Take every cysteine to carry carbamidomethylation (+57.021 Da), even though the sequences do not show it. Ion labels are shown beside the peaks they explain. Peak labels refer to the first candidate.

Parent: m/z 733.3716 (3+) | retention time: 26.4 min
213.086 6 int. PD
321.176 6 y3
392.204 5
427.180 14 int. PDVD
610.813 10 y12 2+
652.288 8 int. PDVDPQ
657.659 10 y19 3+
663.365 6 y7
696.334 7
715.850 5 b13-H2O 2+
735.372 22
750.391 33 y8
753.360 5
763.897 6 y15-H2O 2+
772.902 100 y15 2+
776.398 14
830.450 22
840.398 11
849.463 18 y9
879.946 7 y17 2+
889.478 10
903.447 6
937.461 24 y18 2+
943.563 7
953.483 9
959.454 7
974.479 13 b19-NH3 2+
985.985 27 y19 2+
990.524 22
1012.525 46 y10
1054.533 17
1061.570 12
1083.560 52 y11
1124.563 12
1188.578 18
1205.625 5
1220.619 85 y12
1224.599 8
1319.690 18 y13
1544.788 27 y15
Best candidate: INPDVDPQVHAYVSTGLASSK [0.99]
Mods: none | Chemical formula: C96H152N26O33 | Calculated monoisotopic mass: 2197.1015 Da | Error: -3.9 ppm | Protein match: diaminopimelate decarboxylase (PPAR00522_LOCUS563, A0A7S0UMD3) | Position in protein: 201-221

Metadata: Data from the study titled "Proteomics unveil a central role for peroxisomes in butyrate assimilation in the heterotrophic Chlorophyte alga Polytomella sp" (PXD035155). The sample is from Polytomella sp. SAG 198.80. Recorded for this sample: strain: SAG 198.80; material: cells; medium: HBP medium with butyrate (1 gC/L); time: exponential growth phase. Digestion was done with trypsin. MS instrument: Q Exactive HF.